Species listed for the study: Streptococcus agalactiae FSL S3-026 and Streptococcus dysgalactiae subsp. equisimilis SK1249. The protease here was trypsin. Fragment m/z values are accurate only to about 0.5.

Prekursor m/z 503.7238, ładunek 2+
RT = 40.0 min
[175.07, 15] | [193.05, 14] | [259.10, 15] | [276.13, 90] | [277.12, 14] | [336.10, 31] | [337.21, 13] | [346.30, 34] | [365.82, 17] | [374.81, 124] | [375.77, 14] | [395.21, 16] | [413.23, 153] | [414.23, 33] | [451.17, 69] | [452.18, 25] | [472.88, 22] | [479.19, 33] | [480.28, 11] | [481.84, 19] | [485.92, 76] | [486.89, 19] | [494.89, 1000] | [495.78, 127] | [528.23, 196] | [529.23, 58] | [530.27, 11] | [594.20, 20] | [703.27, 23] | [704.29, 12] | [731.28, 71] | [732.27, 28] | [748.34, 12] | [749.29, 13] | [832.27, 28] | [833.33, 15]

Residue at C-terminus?
Arginine, i.e. R.

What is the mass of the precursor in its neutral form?
The expression (m/z − 1.00728) × 2 evaluates to 1005.433 Da.

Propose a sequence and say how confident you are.
[Gln->pyro-Glu]-QFGYDHTR
ID confidence: 99%
Also possible: none close

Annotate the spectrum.
175.07 y1, 276.13 y2, 346.30 y5^2+, 374.81 y6^2+, 413.23 y3, 414.23 y3 13C, 451.17 a4, 479.19 b4, 480.28 b4 13C, 494.89 precursor-H2O^2+, 528.23 y4, 529.23 y4 13C, 594.20 b5, 703.27 a6, 832.27 b7, 833.33 b7 13C

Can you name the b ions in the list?
b4, b5 and b7.

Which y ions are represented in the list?
y1, y2, y3, y4, y5 and y6.